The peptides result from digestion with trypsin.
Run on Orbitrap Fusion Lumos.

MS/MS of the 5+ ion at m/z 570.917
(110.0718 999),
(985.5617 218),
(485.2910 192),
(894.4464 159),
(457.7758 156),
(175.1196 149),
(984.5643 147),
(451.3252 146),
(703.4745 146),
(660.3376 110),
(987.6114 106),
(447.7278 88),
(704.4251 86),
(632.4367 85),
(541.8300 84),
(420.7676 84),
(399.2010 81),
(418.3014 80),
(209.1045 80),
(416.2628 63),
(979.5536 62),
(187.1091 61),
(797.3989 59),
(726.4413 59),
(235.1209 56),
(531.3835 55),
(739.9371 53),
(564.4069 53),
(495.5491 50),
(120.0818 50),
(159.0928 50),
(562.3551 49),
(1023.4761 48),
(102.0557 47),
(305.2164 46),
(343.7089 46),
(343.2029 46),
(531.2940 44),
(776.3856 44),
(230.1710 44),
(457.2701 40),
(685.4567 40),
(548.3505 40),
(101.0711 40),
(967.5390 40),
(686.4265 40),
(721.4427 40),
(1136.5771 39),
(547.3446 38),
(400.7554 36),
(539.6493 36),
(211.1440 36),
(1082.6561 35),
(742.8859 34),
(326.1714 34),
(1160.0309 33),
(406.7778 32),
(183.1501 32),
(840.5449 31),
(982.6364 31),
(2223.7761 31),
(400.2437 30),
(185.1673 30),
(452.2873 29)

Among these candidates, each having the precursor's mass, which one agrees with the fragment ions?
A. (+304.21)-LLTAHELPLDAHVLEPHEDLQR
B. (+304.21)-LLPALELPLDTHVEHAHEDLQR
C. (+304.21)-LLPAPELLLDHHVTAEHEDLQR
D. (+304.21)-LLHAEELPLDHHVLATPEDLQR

Option A.

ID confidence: very strong
Annotation: 101.0711 (imm Q), 102.0557 (imm E), 110.0718 (imm H), 175.1196 (y1), 183.1501 (int. LP-CO), 209.1045 (int. AH), 211.1440 (int. LP), 235.1209 (int. PH), 305.2164 (cleaved tag), 326.1714 (int. PLD), 399.2010 (y6²⁺), 416.2628 (y3), 418.3014 (b1), 420.7676 (b5²⁺), 447.7278 (y7²⁺), 485.2910 (b6²⁺), 531.2940 (y4), 531.3835 (b2), 541.8300 (b7²⁺), 632.4367 (b3), 660.3376 (y5), 685.4567 (b4-H2O), 703.4745 (b4), 704.4251 (b10²⁺), 739.9371 (b11²⁺), 797.3989 (y6), 840.5449 (b5), 894.4464 (y7), 1023.4761 (y8), 1082.6561 (b7), 1136.5771 (y9)